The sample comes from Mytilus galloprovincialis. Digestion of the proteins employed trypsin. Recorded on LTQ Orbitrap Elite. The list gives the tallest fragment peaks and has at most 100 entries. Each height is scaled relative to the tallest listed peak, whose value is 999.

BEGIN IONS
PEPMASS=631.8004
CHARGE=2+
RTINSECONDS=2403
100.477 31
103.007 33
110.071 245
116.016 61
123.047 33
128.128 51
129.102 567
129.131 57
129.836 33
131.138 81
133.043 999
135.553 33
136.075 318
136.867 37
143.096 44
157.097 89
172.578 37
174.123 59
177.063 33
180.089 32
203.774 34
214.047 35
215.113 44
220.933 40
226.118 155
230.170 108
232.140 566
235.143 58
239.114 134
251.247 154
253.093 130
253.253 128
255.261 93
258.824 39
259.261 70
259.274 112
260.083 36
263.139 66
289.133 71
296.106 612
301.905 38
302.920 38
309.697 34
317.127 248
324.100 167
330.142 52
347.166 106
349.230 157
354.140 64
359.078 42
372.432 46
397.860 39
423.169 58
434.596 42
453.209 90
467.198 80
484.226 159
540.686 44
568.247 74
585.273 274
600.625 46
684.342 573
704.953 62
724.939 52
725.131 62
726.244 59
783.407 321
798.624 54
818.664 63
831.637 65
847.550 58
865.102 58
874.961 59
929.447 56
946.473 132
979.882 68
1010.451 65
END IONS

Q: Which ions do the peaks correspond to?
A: 133.043 is imm. C(cam); 296.106 is C(+57.02)Y-28 internal; 684.342 is y6; 129.102 is a2; 232.140 is y2; 783.407 is y7; 136.075 is imm. Y; 585.273 is y5; 317.127 is b3; 110.071 is imm. H; 324.100 is C(+57.02)Y internal; 484.226 is y4; 239.114 is TH internal; 946.473 is y8; 253.093 is HD internal; 347.166 is y3; 453.209 is VTHD internal; 157.097 is b2; 467.198 is y4-17; 568.247 is y5-17; 289.133 is a3; 263.139 is YV internal; 354.140 is THD internal; 423.169 is VC(+57.02)Y internal; 235.143 is YV-28 internal; 929.447 is y8-17; 330.142 is y3-17; 215.113 is y2-17

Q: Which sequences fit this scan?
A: GVC(+57.02)YVVTHDGR (99%)

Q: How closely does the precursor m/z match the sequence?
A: Compared with the calculated m/z (631.8010), the error amounts to -0.9 ppm.

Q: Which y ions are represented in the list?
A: y2, y3, y4, y5, y6, y7 and y8.

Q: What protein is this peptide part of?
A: 40S ribosomal protein S4 (MGAL_10B081526, A0A8B6FLH7), residues 152 to 162.

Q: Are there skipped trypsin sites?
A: No missed sites.